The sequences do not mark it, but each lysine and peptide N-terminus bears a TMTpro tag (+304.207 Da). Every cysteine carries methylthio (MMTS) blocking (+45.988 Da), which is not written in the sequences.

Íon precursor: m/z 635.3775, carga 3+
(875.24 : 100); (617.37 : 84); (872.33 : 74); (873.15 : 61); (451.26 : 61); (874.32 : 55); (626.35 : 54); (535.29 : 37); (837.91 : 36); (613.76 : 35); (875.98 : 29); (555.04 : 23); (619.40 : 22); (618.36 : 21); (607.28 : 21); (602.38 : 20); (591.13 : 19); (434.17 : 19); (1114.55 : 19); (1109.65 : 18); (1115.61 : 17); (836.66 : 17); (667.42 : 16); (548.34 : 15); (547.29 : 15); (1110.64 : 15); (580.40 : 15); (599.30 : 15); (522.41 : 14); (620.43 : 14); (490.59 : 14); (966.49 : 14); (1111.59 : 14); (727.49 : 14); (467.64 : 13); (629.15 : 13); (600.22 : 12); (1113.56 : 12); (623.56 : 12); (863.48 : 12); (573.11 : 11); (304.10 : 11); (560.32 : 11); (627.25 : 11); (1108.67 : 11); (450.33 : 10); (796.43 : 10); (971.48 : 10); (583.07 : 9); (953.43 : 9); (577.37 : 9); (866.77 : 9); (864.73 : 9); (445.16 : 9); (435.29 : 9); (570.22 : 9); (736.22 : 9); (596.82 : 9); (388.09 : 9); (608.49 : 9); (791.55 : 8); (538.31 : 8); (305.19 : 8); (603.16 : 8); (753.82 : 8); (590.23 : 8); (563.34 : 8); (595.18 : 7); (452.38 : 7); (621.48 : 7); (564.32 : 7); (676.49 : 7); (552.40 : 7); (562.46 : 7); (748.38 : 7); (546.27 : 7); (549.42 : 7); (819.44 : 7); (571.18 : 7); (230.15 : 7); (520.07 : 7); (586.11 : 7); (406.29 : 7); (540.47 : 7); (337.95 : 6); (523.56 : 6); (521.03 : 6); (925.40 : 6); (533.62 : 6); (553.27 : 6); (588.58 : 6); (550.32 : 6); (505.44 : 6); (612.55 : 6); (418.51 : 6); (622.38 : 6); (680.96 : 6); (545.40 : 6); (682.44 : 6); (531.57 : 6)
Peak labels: 451.26 = y1 | 555.04 = b4^2+ | 619.40 = b5^2+ | 434.17 = b1 | 667.42 = y3 | 580.40 = y2 | 1108.67 = b4 | 796.43 = y4 | 736.22 = y7^2+ | 563.34 = y2-NH3 | 452.38 = y1 isotope | 406.29 = a1 | 925.40 = y5
Top hit: EKLEESEK
Match probability: 0.90
Alternative assignments: none
Molecular formula: C65[13C]21H145N13[15N]6O27
Calculated monoisotopic mass: 1903.1084 Da
Backbone bonds with an ion: 6 of 7
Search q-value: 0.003
Protein match: Kinesin-like protein KIF13A (KIF13A, Q9H1H9)
Organism: Homo sapiens
Precursor neutral mass: 1903.111 Da
Residues whose order the peaks leave open: K2-L3

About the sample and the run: The sample under study is from Homo sapiens. Experimental condition: strain: neuroblastoma cell line expressing inducible ALK-BirA*; material: cells; extract: streptavidin pull-down of biotinylated proteins. The digesting enzyme was trypsin. Acquisition: CID on Orbitrap Fusion Lumos. Fragment masses are of low resolution, good to about 0.5 m/z.